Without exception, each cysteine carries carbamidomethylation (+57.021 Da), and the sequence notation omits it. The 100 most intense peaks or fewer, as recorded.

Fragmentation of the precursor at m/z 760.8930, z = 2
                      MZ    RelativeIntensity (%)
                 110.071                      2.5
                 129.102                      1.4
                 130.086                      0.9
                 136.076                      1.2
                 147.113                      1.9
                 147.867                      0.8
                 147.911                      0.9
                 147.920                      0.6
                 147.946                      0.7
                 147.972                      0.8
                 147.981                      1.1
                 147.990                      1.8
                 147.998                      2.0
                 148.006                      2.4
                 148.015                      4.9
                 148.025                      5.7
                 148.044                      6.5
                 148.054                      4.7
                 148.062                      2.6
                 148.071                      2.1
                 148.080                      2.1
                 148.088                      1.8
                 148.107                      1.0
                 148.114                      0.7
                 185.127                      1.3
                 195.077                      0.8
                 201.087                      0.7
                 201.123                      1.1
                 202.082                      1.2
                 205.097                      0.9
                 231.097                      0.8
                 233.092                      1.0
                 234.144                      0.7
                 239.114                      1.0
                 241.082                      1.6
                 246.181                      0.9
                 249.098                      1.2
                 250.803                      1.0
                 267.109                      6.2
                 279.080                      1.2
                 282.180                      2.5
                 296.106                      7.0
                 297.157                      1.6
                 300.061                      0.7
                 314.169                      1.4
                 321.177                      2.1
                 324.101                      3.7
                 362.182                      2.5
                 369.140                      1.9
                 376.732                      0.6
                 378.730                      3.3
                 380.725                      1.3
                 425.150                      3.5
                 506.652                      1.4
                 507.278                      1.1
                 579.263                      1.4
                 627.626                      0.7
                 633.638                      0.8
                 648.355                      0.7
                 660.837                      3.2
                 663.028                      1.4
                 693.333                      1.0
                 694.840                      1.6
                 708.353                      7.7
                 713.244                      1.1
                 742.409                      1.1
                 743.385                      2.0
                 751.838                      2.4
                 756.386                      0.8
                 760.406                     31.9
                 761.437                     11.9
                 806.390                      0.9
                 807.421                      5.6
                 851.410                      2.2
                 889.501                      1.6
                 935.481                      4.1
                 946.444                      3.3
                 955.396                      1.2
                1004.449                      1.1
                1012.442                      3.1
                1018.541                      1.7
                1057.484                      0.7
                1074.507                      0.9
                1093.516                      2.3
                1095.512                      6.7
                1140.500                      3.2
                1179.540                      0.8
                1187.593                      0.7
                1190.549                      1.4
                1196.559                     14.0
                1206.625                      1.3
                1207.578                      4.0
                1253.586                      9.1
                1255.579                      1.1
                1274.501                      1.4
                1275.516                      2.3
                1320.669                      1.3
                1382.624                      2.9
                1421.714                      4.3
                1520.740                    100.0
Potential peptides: {"VTNSTELQHQLDK[+8.0142]": 0.70}
Fragment annotation: imm. H 110.071 | b2 201.123 | b3-18 297.157 | y5 648.355 | y11^2 660.837 | y7 889.501 | y8 1018.541 | y10 1206.625 | y11 1320.669 | y12 1421.714

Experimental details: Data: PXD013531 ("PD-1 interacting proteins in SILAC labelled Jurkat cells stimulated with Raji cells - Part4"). Sample origin: Homo sapiens. Recorded for this sample: strain: Jurkat T cells with heavy-labelled Raji B cells; material: PD-1-OST affinity-purified complexes from cell lysate; extract: Strep-Tactin affinity purification. The proteins underwent trypsin digestion. Instrument: Orbitrap Fusion Lumos. Fragment peaks have been charge-reduced to 1+ wherever their charge could be determined.